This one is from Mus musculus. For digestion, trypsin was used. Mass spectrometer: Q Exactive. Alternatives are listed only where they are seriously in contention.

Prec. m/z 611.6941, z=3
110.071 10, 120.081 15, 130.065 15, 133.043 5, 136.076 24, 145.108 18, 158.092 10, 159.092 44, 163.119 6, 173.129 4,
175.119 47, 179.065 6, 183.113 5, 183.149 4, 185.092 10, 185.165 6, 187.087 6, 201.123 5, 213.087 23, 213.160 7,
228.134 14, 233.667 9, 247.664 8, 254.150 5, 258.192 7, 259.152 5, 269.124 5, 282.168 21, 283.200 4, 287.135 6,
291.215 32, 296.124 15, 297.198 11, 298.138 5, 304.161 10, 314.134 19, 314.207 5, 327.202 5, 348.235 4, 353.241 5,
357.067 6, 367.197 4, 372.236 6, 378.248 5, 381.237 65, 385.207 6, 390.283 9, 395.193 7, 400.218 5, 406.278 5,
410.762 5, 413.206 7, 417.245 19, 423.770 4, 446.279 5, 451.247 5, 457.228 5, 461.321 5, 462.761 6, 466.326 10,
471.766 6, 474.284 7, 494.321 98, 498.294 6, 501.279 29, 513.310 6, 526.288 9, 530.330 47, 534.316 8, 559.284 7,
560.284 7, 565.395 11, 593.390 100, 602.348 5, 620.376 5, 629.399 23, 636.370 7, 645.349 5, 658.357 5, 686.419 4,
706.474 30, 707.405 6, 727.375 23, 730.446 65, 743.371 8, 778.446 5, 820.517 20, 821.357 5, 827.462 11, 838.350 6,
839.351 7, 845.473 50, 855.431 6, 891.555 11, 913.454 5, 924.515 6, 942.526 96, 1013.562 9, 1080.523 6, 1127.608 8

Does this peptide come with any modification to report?
Yes, report an iTRAQ 4-plex tag on the N-terminus.

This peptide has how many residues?
Number of residues: 15.

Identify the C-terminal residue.
The residue is arginine (R).

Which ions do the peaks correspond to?
110.071 (immonium H), 145.108 (cleaved tag), 158.092 (y1-NH3), 173.129 (int. TV-CO), 175.119 (y1), 183.113 (int. TV-H2O), 185.092 (int. PD-CO), 185.165 (int. VI-CO), 201.123 (int. TV), 213.087 (int. PD), 213.160 (int. VI), 228.134 (int. LN), 247.664 (b3^2), 282.168 (b1), 287.135 (y2-NH3), 296.124 (int. PDT-H2O), 297.198 (b4^2), 304.161 (y2), 314.134 (int. PDT), 314.207 (int. TVL), 327.202 (int. VLN), 353.241 (a2), 381.237 (b2), 400.218 (y3-NH3), 410.762 (b6^2), 413.206 (int. PDTV), 417.245 (y3), 446.279 (b7^2), 462.761 (y8-H2O^2), 466.326 (a3), 471.766 (y8^2), 494.321 (b3), 526.288 (int. PDTVL), 530.330 (y4), 565.395 (a4), 593.390 (b4), 629.399 (y5), 706.474 (b5), 730.446 (y6), 820.517 (b6), 827.462 (y7-H2O), 845.473 (y7), 891.555 (b7), 924.515 (y8-H2O), 942.526 (y8), 1013.562 (y9), 1127.608 (y10)

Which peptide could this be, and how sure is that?
[+144.1021]-HVIVLNAPDTVLIER
Chance of being right: 99%